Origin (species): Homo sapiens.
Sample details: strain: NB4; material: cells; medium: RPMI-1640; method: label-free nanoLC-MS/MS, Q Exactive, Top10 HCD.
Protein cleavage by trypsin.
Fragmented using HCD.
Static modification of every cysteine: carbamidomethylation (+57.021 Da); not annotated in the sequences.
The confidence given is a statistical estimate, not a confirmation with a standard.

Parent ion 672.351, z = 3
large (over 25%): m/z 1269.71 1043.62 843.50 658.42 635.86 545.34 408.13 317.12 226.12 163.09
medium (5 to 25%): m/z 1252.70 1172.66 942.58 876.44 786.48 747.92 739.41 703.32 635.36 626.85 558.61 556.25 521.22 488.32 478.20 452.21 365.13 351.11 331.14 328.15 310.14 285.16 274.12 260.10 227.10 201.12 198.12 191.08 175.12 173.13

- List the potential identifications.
  (carb)-FCGLPQPETVGQLGTVLR
Estimated confidence: confident, 99%

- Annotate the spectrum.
  1269.71: y12
843.50: y8
545.34: y5
226.12: internal PQ
408.13: b3
658.42: y6
1043.62: y10
635.86: y12++ M+1
163.09: a1
635.36: y12++
942.58: y9
747.92: y14++
351.11: b2
191.08: b1
786.48: y7
227.10: internal PE
328.15: internal PET
331.14: internal CGL
521.22: b4
310.14: internal PET-H2O
175.12: y1
452.21: internal PQPE
198.12: internal PQ-CO
201.12: internal TV
488.32: y4
1172.66: y11
626.85: y12-NH3++
173.13: internal TV-CO
285.16: internal VGQ
739.41: y14-NH3++